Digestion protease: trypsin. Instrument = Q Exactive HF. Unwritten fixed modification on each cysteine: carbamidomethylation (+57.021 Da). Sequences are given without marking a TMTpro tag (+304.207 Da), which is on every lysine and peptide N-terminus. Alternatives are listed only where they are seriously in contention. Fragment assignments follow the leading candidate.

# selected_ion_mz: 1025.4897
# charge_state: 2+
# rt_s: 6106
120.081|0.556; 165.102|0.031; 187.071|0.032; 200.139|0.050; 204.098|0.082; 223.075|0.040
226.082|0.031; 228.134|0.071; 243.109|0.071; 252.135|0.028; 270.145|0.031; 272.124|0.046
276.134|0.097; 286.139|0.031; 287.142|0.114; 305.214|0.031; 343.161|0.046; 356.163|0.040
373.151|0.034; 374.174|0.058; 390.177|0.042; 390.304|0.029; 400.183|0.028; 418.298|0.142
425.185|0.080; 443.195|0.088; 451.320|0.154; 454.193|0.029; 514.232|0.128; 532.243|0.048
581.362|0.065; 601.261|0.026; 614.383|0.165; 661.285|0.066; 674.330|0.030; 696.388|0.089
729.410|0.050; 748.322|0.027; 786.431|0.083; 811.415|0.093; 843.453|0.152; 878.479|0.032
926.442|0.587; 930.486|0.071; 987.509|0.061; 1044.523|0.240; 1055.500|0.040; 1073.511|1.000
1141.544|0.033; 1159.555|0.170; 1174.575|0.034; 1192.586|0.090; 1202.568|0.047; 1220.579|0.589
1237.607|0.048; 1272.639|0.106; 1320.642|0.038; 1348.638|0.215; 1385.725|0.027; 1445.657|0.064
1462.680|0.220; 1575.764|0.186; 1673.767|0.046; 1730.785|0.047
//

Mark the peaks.
mz,ion
120.081,immonium F
187.071,y2-17
200.139,internal NL-28
204.098,y2
228.134,internal NL
243.109,internal QN
272.124,internal DGV
276.134,internal FQ
286.139,y3-17
305.214,whole tag
343.161,y4-17
390.177,internal FQN
390.304,a1
400.183,internal NLDG
418.298,b1
581.362,b2
696.388,b3
811.415,b4
926.442,b5
1055.500,b6-18
1073.511,b6
1192.586,a7
1202.568,b7-18
1220.579,b7
1320.642,a8
1348.638,b8
1445.657,b9-17
1462.680,b9
1575.764,b10
1673.767,b11-17
1730.785,b12-17

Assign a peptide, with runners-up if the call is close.
1. IYDDDFFQNLDGVAN [very strong, 99%]

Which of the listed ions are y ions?
y2.

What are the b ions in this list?
b1, b2, b3, b4, b5, b6, b7, b8, b9 and b10.

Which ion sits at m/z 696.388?
The ion b3 accounts for m/z 696.388: the first 3 residues (IYD), charge 1+.

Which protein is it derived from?
Ubiquitin-like modifier-activating enzyme 1 (Uba1, Q5U300), residues 559 to 573.